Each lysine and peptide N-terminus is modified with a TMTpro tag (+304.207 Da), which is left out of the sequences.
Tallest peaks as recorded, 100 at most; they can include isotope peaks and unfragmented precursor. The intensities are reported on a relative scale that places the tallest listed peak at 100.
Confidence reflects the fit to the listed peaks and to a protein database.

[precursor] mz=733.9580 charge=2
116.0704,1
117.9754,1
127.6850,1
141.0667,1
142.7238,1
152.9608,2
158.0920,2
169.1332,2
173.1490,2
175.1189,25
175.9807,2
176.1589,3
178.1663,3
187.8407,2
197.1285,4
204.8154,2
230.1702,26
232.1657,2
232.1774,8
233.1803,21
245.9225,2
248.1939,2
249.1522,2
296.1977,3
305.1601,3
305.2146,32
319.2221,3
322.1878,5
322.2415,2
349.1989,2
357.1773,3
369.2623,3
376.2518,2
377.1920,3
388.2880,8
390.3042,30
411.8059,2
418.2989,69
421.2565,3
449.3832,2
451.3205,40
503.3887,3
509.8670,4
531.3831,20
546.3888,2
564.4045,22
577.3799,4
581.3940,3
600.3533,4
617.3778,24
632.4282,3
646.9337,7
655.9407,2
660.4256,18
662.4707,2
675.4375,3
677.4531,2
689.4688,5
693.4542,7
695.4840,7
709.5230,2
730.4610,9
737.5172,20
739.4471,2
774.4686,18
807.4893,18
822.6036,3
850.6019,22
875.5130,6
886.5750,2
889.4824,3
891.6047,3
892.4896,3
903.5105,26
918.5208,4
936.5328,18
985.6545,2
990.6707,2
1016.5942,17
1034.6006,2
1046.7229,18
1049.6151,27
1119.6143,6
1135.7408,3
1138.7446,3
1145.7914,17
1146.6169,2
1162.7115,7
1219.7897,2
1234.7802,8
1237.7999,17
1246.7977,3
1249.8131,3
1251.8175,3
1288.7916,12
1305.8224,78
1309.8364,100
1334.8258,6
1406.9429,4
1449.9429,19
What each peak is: 451.3205 y1 +K, 564.4045 y2 +L, 807.4893 y4 +NE, 936.5328 y5 +E, 1049.6151 y6 +I, 418.2989 b1 +I, 531.3831 b2 +I, 660.4256 b3 +E, 774.4686 b4 +N, 903.5105 b5 +E, 1016.5942 b6 +L, 675.4375 y3-H2O, 918.5208 y5-H2O, 390.3042 a1, 503.3887 a2, 632.4282 a3, 875.5130 a5, 357.1773 internal IEN, 305.2146 whole tag
Rank 1: IIENELK
How sure: 0.95
Modifications: only the fixed ones | Theoretical neutral mass: 1465.9001 Da | Explained intensity: 38% | Bond coverage: 6 of 6 | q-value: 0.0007 | Observed mass: 1465.901 Da | Residues whose order the peaks leave open: none

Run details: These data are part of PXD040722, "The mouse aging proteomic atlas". The sample is from Mus musculus. Sample conditions: strain: C57BL/6J; genotype: wild type; mixed in run: ages 6, 15, 24 and 30 months. Peptides were produced with trypsin as the protease. Note that the instrument was Orbitrap Fusion Lumos.